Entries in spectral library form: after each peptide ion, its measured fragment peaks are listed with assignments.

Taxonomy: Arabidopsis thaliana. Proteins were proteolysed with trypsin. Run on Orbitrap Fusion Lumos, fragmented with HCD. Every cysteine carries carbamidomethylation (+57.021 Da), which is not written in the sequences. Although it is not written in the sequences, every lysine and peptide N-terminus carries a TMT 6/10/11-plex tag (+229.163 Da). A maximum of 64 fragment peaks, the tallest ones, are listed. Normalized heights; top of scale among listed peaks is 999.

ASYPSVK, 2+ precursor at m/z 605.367
136.0759 62 immonium Y; 158.0929 29; 173.1496 41; 175.1192 121;
175.1567 40; 176.1597 51; 178.3060 183; 178.3159 131;
186.1531 36; 230.1703 730 intact tag; 248.1808 182; 273.2127 154 a1;
301.2076 308 b1; 331.2189 36; 358.2303 37; 360.2452 109 a2;
376.2763 383 y1; 377.2380 31; 380.2431 35; 387.2366 35;
388.2398 440 b2; 434.3013 32; 438.2536 33; 438.7555 63;
451.2862 30; 473.3288 41; 474.2919 56; 475.3455 73 y2;
488.2897 51; 492.3042 31; 501.3045 40; 505.3097 33;
521.2949 31; 523.3090 317 a3; 533.2930 85 b3-H2O; 537.8219 62;
549.3275 31; 551.3033 444 b3; 562.3766 86 y3; 564.8663 30;
572.3598 65; 572.8630 288; 596.3592 65 prec-H2O(2+); 634.3293 39;
641.2795 30; 658.4271 35; 659.4296 999 y4; 662.3228 36;
669.3879 31; 707.3915 36 a5; 735.3881 123 b5; 783.4045 56;
806.4628 89 a6; 816.4476 35 b6-H2O; 822.4933 163 y5; 828.4317 45;
834.4548 102 b6; 852.4683 59; 909.5251 258 y6; 980.5606 146;
1035.5913 43; 1037.5924 36; 1051.5964 243; 1052.5978 621
Conf.: firm, 99%

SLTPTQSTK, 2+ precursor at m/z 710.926
173.1499 47; 175.1567 41; 176.1600 65; 178.3072 331;
178.3170 111; 186.1530 55; 188.1598 60; 229.1676 38;
230.1704 999 intact tag; 289.2072 70 a1; 317.2026 252 b1; 331.2188 174;
359.2133 546; 376.2765 294 y1; 402.2915 62 a2; 430.2867 269 b2;
444.3023 73; 463.3083 267; 472.2975 304; 477.3243 84 y2;
487.3082 82; 503.3402 125 a3; 513.3251 48 b3-H2O; 531.3348 443 b3;
564.3565 105 y3; 572.3616 82; 592.3506 116; 600.3564 249;
688.9112 146; 692.4148 107 y4; 693.4009 287; 701.4052 90;
701.9211 99 prec-H2O(2+); 702.3999 239; 702.8901 170; 729.3990 221;
793.4666 82 y5; 804.4329 61; 822.4416 275; 830.4508 93;
857.4930 67 b6; 890.5155 577 y6; 906.4614 52; 931.4924 49;
932.4947 63; 933.4733 71; 941.4808 54; 944.5193 38 b7;
950.4999 193; 959.4876 181; 991.5598 134 y7; 1046.5233 61;
1062.5901 44; 1063.5833 352; 1064.5442 109; 1104.6482 95 y8;
1191.6738 99; 1192.6348 149; 1246.6550 92; 1247.6550 113;
1249.6577 89; 1262.7177 86; 1263.6819 449; 1264.6709 848
Conf.: firm, 99%

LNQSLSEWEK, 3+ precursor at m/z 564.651
110.0715 69; 120.0808 44; 132.0809 47; 159.0919 618 immonium W;
170.0604 100; 178.3042 60; 178.3141 184; 187.0869 44;
199.0714 49 int SE-H2O; 217.0822 54 int SE; 227.1030 73; 230.1705 312 intact tag;
293.1821 84; 296.6688 46; 301.2079 69; 310.6667 125;
315.2599 47 a1; 319.1797 110; 322.7008 53; 327.6930 362;
336.6985 68; 337.6902 222 y3-NH3(2+); 343.2550 130 b1; 346.2030 61 y3(2+);
352.1940 50; 358.2296 70; 374.2605 56; 376.2766 780 y1;
402.2558 430; 457.2979 216 b2; 474.3246 73; 487.3089 151 y2-H2O;
505.3193 999 y2; 521.2933 62; 537.3242 272; 547.3079 60;
550.8585 84; 551.3600 212; 551.8613 235; 557.3624 53 a3;
585.3568 414 b3; 590.3192 53; 591.3219 68; 644.3922 99 a4;
645.3871 44; 654.3780 303 b4-H2O; 672.3889 662 b4; 691.3985 704 y3;
699.4359 52; 704.3248 46; 757.4779 79 a5; 767.4595 45 b5-H2O;
785.4722 270 b5; 802.4371 99 y4-H2O; 803.4477 113; 817.4094 61;
820.4409 177 y4; 854.4945 176 b6-H2O; 872.5039 197 b6; 889.4661 51 y5-H2O;
907.4724 319 y5; 973.5518 113 a7; 983.5361 118 b7-H2O; 1001.5467 480 b7
Conf.: firm, 99%

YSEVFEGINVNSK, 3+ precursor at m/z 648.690
110.0714 108; 120.0809 434 immonium F; 136.0759 351 immonium Y; 143.1180 90;
175.1191 91; 178.3142 134; 186.1238 138 int NV-CO; 214.1186 76 int NV;
228.1346 55 int IN; 230.1705 463 intact tag; 248.1813 76; 277.1187 133 int FE;
285.1565 63 int GIN; 334.1407 67 int FEG; 343.2543 72; 376.2765 517 y1;
393.2338 51 b1; 400.2767 72; 433.2992 57; 448.2347 82;
463.3087 471 y2; 471.3139 122; 473.3296 88; 475.3449 58;
521.2600 73; 529.3196 71; 536.3070 58 y8-H2O(2+); 559.3419 64 y3-H2O;
560.3259 166 y3-NH3; 563.3406 128; 570.3820 54; 577.3518 999 y3;
603.4048 53; 609.3098 334 b3; 646.4157 49; 676.4203 301 y4;
680.3838 80 a4; 681.4010 59; 686.4038 78; 708.3776 824 b4;
747.4033 85; 756.4104 54; 758.4091 77; 773.4377 124 y5-NH3;
790.4635 357 y5; 801.4266 132; 845.4953 71; 847.4763 60;
848.4818 119; 855.4471 447 b5; 860.4502 87; 866.5001 85;
889.4186 151; 890.4219 289; 953.4637 76; 984.4887 320 b6;
1041.5098 954 b7; 1054.4904 80; 1063.5111 71; 1137.5841 58;
1138.5851 108; 1154.5961 108 b8; 1196.5613 69; 1268.6364 92 b9
Conf.: firm, 99%

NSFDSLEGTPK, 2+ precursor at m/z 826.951
111.9500 34; 115.8606 38; 116.0081 35; 120.9005 43;
136.0755 54; 136.4149 53; 161.5182 61; 178.3044 275;
178.3142 794; 188.1595 81; 194.8795 55; 229.1662 76;
230.1697 827 intact tag; 248.1804 185; 262.1505 228; 273.6122 58;
304.4882 66; 344.2121 223 b1; 372.4209 65; 376.2751 317 y1;
403.2526 75 a2; 431.2440 155 b2; 473.3271 999 y2; 487.2404 79;
578.3125 77 b3; 615.4009 241; 631.3954 228 y4; 666.9855 256;
667.3199 287; 667.6537 170; 693.3380 495 b4; 699.3322 95;
699.6729 142; 740.3750 308; 760.4363 189 y5; 774.9197 420;
780.3709 179 b5; 794.9494 80; 799.4106 136; 804.9298 185;
817.9385 397 prec-H2O(2+); 841.4953 93; 865.1097 71; 892.4919 91;
893.4539 158 b6; 960.5517 247 y7; 1000.4740 111; 1022.4981 200 b7;
1079.5171 106 b8; 1136.5386 103; 1152.5719 168 a9; 1162.5635 104 b9-H2O;
1180.5610 335 b9; 1309.6799 127 y10; 1394.5157 79; 1478.7234 86;
1494.7678 102; 1495.7506 323; 1498.7629 207
Conf.: firm, 99%